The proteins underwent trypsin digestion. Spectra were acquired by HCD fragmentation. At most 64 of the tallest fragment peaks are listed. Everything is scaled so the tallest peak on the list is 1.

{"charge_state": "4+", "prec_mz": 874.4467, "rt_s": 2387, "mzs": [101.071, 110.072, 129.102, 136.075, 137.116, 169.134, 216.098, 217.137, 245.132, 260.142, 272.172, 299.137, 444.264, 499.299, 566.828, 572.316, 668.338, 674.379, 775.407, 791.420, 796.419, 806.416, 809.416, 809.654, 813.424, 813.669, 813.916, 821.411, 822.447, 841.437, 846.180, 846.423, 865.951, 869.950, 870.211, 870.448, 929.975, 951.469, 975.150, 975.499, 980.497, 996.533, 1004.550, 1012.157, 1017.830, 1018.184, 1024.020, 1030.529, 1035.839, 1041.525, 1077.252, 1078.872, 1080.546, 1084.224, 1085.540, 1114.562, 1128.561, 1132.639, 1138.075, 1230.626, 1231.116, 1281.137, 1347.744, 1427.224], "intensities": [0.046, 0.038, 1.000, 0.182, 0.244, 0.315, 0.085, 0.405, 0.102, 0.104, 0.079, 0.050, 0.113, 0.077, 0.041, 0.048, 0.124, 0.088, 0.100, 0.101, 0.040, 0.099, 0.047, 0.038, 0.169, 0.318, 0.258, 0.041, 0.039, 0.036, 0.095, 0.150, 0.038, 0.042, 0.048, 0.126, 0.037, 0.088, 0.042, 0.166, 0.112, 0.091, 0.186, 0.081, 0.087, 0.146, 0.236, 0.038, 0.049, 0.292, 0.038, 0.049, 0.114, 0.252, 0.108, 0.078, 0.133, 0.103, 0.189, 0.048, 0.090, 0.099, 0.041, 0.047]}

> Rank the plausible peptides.
IMKAQAYQTGKDISTNYYASQKKTFEINPR - high

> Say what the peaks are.
217.137	a2
1041.525	y27+++
1084.224	y28+++
1024.020	y17++
1138.075	y19++
1004.550	y8
136.075	Y immonium
668.338	b12++
1080.546	y18++
444.264	b4
980.497	y16++
260.142	internal MK
1132.639	y9
245.132	b2
791.420	y13++
775.407	y6
1281.137	y22++
806.416	b7
846.180	y29++++
951.469	y24+++
674.379	y11++
1017.830	y26+++
216.098	internal TN
272.172	y2
499.299	y4
1230.626	y21++
572.316	b5
101.071	Q immonium
869.950	prec-H2O++++
975.150	y25+++
566.828	y9++
1347.744	y11
929.975	y15++